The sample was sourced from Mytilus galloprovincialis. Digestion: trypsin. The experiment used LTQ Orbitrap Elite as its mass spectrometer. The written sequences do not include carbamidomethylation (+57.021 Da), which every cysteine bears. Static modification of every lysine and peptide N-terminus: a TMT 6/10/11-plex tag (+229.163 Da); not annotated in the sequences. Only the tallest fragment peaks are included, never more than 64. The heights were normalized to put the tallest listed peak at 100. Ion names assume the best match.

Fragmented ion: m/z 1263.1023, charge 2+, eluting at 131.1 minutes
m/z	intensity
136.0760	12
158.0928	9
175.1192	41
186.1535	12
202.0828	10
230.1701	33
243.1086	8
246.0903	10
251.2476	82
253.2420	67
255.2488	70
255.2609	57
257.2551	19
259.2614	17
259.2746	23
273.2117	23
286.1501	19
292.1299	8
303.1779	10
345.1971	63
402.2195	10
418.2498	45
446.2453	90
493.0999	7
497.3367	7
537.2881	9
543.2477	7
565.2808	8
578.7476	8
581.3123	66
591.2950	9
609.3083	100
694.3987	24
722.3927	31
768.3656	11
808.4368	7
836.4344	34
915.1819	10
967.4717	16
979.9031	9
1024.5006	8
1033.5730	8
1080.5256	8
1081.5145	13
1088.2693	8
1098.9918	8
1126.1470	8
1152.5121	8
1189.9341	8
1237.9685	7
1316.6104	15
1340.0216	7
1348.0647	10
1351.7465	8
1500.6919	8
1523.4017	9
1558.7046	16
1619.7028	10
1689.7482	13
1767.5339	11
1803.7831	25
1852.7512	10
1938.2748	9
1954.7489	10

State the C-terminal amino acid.
Residue: arginine (R).

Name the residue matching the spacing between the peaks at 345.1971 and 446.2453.
The gap amounts to 101.0482; the matching residue is threonine (T) at residue mass 101.0477.

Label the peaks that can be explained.
136.0760 imm Y
158.0928 y1-NH3
175.1192 y1
202.0828 int. NS
230.1701 tag ion
243.1086 int. GGQ
246.0903 int. NM
286.1501 y2-NH3
292.1299 int. YQ
303.1779 y2
345.1971 b1
418.2498 a2
446.2453 b2
581.3123 a3
591.2950 b3-H2O
609.3083 b3
694.3987 a4
722.3927 b4
768.3656 y6
808.4368 a5
836.4344 b5
967.4717 b6
1024.5006 b7
1081.5145 b8
1152.5121 y10-NH3
1316.6104 y11
1558.7046 y14
1689.7482 y15
1803.7831 y16

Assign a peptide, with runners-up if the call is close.
1) DTYINMGGQFNSLSTNSYQR - 0.99

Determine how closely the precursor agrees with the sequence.
With a calculated m/z of 1263.1000, the error comes to +1.8 ppm.

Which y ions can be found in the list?
y1, y2, y6, y11, y14, y15 and y16.